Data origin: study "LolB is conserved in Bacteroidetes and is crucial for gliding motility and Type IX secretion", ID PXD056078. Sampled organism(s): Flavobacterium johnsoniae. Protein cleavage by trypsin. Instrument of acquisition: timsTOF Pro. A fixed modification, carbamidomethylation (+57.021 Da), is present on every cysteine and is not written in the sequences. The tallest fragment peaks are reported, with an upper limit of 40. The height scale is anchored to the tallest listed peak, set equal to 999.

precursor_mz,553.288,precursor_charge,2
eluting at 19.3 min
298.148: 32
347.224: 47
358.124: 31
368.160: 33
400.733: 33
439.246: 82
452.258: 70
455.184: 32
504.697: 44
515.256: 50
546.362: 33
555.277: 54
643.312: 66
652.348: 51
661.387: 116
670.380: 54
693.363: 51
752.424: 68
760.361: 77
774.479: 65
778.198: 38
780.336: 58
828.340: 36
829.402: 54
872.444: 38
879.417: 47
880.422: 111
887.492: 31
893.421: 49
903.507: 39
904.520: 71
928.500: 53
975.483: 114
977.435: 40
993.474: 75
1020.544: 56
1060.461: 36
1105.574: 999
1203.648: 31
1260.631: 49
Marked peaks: y3 = 347.224, y5 = 546.362, y6 = 661.387, y7 = 774.479, y8 = 903.507, y8++ = 452.258, b8 = 872.444, precursor = 1105.574
Top candidate: SDELDKALSK [90%]
Mods: none | Formula: C46H80N12O19 | Monoisotopic mass: 1104.5663 Da | Share of listed intensity explained: 45% | Cleavages seen: 6 of 9 | Protein: Candidate esterase Carbohydrate esterase family 4 (Fjoh_3917, A5FCZ8) | Position in protein: 142-151